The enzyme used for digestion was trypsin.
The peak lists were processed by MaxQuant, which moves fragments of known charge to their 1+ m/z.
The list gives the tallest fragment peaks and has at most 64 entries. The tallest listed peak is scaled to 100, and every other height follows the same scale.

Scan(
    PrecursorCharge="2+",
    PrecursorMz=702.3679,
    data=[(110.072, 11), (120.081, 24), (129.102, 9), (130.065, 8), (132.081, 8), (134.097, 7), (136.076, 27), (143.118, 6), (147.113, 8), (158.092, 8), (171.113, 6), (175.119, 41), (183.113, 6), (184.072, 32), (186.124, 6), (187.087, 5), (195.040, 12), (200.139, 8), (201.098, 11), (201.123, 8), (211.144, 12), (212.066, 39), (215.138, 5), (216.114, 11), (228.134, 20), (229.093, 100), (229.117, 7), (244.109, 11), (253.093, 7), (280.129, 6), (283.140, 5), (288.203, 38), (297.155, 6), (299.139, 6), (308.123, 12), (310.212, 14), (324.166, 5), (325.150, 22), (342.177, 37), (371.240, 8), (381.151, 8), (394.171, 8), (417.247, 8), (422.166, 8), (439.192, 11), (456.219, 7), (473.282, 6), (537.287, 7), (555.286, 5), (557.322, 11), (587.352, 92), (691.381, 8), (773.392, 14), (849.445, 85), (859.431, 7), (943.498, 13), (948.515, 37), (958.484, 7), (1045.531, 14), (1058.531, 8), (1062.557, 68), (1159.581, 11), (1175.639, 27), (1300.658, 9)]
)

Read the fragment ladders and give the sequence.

The precursor sits at m/z 702.3679 with charge 2+, so the neutral mass is 1402.721 Da.

y ions: C-terminus first, starting mass water plus a proton (19.018):
y1 175.119: +156.101 = R
y2 288.203: +113.084 = L/I
y3 417.247: +129.044 = E
y5 587.352: +170.105 = a gap (could be A + V, or G + L/I, in either order)
y7 849.445: +262.093 = a gap (could be D + F, or M + M, in either order)
y8 948.515: +99.070 = V
y9 1062.557: +114.042 = N
y10 1175.639: +113.082 = L/I
MH+ - last y ion: 228.09 = a gap (could be M + P, or N + N, in either order)

b ions: N-terminus first, starting mass one proton (1.007):
b2 229.093: +228.086 = a gap (could be M + P, or N + N, in either order)
b3 342.177: +113.084 = L/I
b4 456.219: +114.042 = N
b5 555.286: +99.067 = V

Result: <gap 228.086>LNV<gap 262.093><gap 170.105>ELR, incomplete where a mass is shown. Each L may be isoleucine.

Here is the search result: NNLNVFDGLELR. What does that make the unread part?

NN weighs 228.086, for the gap of 228.086.
FD weighs 262.095, for the gap of 262.093.
GL weighs 170.106, for the gap of 170.105.
Whole peptide: calculated 1402.720 Da, measured 1402.721.

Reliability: almost certain, 99%
Peak assignments:
229.09 b2
587.35 y5
849.45 y7
1062.56 y9
175.12 y1
212.07 b2-NH3
288.20 y2
948.52 y8
342.18 b3
1175.64 y10
120.08 F immonium
325.15 b3-NH3
228.13 internal NL
1045.53 y9-NH3
201.10 a2
439.19 b4-NH3
158.09 y1-NH3
417.25 y3
200.14 internal NL-CO
456.22 b4
143.12 internal GL-CO
171.11 internal GL
324.17 b3-H2O
555.29 b5